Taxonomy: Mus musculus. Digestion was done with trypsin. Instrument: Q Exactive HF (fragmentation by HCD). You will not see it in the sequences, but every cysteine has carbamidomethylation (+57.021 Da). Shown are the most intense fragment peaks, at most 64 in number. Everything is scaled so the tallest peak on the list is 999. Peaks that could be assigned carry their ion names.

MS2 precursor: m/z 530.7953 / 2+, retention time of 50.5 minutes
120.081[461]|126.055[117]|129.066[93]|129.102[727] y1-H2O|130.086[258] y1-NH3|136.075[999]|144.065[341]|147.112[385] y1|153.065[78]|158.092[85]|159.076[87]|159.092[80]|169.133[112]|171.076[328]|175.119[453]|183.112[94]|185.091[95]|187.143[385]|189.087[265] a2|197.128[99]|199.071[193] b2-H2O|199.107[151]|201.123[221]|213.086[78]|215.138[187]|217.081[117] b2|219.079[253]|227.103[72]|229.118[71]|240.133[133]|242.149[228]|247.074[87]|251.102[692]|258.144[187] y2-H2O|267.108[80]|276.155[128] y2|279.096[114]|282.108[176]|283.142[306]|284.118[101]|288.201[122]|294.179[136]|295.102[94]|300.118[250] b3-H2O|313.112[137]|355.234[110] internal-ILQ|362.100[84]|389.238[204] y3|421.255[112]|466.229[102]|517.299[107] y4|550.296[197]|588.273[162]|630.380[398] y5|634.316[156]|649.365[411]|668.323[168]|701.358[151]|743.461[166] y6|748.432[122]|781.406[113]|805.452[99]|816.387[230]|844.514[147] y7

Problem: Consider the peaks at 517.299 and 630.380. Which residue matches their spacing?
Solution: The gap equals 113.081 and corresponds to leucine or isoleucine (L/I), which has a residue mass of 113.084.

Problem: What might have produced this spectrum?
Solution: DTTILQLEK
Estimated probability: 0.99
Probably mixed in: DMDLYSYR, charge 2, m/z 531.73; its peaks: y1 = 175.119, b2 = 247.074, b3 = 362.100, y4 = 588.273, y5 = 701.358, y6 = 816.387